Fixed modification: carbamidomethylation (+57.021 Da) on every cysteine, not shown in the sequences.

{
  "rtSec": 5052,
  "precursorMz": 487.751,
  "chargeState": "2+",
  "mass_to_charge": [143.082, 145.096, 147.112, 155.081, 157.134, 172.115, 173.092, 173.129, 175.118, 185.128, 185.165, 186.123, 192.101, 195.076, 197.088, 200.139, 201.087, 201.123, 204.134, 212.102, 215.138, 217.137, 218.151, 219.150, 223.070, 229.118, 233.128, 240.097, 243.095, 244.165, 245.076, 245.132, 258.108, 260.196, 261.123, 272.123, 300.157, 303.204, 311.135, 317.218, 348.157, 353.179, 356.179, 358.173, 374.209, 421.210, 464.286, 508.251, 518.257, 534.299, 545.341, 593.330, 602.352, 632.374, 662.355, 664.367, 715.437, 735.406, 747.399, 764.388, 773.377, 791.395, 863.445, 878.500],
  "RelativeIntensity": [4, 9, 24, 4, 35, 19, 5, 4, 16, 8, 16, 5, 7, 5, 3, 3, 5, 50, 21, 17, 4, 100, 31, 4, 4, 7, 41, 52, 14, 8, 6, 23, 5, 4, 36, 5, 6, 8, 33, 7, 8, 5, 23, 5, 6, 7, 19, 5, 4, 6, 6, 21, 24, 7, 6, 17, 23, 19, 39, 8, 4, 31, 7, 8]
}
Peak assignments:
147.112  y1
218.151  y2
317.218  y3
464.286  y4
593.330  y5
664.367  y6
735.406  y7
240.097  b2
311.135  b3
200.139  y2-H2O
201.123  y2-NH3
223.070  b2-NH3
212.102  a2
272.123  AAE internal
348.157  AEF internal
Matches:
* [Gln->pyro-Glu]-QQAAEFVAK (99%)
Modifications: cyclisation to pyroglutamate on the N-terminus
Chemical formula: C44H67N11O14
Share of listed intensity explained: 32%
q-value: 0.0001
Protein: Endonuclease/exonuclease/phosphatase domain-containing protein (B9G79_07425, A0A1Z3N7I2)
Protein positions: 233-241
Precursor neutral mass: 973.487 Da
Order not fixed by the main ion series: Q1-Q2

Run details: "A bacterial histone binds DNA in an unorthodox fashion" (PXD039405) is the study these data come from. The study tests whether the histone-fold protein Bd0055 is an abundant chromatin component in the predatory bacterium Bdellovibrio bacteriovorus. Label-free proteomics was done on whole cell extracts of attack-phase cells and on sucrose-gradient fractions (soluble top fraction versus nucleoid fraction) to measure protein abundance and nucleoid enrichment. This deposit holds whole cell extract runs and top-fraction runs, each in duplicate. Sample conditions: organism: Bdellovibrio bacteriovorus; material: cells; extract: whole cell extract; method: Q Exactive, HCD, 120 min gradient. Proteins were subjected to digestion with trypsin. Fragmentation = HCD.